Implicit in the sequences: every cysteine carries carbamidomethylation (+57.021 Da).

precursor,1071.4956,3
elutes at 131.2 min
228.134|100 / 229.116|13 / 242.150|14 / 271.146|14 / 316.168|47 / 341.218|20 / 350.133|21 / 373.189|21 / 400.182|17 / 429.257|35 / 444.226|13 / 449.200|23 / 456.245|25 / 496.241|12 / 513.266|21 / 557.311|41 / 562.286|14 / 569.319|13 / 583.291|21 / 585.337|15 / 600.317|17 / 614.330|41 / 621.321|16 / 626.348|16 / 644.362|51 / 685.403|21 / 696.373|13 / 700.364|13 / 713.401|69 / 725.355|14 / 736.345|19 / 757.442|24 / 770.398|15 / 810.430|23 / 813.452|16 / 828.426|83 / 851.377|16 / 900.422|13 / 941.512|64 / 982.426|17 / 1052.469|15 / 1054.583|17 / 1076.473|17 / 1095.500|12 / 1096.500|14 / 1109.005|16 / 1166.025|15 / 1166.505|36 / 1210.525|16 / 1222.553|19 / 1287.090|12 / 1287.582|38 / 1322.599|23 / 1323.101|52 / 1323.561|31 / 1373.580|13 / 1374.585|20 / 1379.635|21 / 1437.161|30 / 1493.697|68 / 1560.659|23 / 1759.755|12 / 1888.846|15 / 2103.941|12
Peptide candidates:
  VQLDLAEIDLSQGAAQ[Deamidated]WYDLMDDKDKGSS [likely]
  VQLDLAEIDLSQ[Deamidated]GAAQWYDLMDDKDKGSS [long shot]
The doubt is over which residue is modified.
Observed mass: 3211.465 Da
Ion assignments, taking the likeliest candidate: y6 621.32, y7 736.35, y8 851.38, y9 982.43, y10 1095.50, y11 1210.53, y12 1373.58, y15 1759.76, y21^2 1166.03, y22^2 1222.55, y23^2 1287.09, y24^2 1322.60, b2 228.13, b3 341.22, b4 456.25, b5 569.32, y10+i 1096.50, y24^2+i 1323.10, y12+i 1374.59

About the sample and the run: The sample was taken from Cricetulus griseus. Sample conditions: strain: CHO-K1 (monoclonal antibody producing); material: cells; medium: SFM-II; treatment: temperature shift to 31 °C. The proteins had been digested by trypsin. How were the spectra acquired? On Orbitrap Eclipse, using HCD.